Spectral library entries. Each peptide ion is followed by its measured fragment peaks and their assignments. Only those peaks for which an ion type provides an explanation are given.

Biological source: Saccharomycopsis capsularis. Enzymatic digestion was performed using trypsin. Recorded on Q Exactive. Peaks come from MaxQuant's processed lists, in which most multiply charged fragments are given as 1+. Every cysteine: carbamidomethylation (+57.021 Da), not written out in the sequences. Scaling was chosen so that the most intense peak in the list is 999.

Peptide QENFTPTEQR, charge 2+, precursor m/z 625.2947
101.071=94 (a1)
120.081=167 (immonium F)
175.119=110 (y1)
230.113=133 (a2)
240.098=203 (b2-H2O)
241.080=162 (b2-NH3)
258.108=84 (b2)
303.177=231 (y2)
315.663=58 (y5 2+)
354.139=59 (b3-H2O)
355.123=278 (b3-NH3)
432.217=49 (y3)
502.194=66 (b4-NH3)
533.262=43 (y4)
603.237=67 (b5-NH3)
613.293=52 (y5-NH3)
630.318=999 (y5)
731.366=350 (y6)
878.429=191 (y7)
992.473=209 (y8)
Confidence: 99%

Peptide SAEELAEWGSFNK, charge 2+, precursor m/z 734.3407
102.055=262 (immonium E)
120.080=128 (immonium F)
129.102=311 (y1-H2O)
130.086=71 (y1-NH3)
131.081=778 (a2)
147.112=177 (y1)
159.076=999 (b2)
159.090=129 (immonium W)
173.091=63 (int AE-CO)
201.086=247 (int AE)
231.096=86 (int EE-CO)
241.081=247 (int EE-H2O)
244.128=116 (y2-NH3)
259.091=558 (int EE)
261.154=324 (y2)
270.106=96 (b3-H2O)
288.117=441 (b3)
330.130=162 (int AEE)
354.163=177 (int EEL-H2O)
372.176=119 (int EEL)
399.148=144 (b4-H2O)
408.222=181 (y3)
417.159=329 (b4)
495.253=168 (y4)
512.232=63 (b5-H2O)
530.246=64 (b5)
552.275=501 (y5)
738.351=605 (y6)
849.386=88 (y7-H2O)
867.394=376 (y7)
938.429=805 (y8)
1051.514=336 (y9)
1180.554=115 (y10)
Confidence: 99%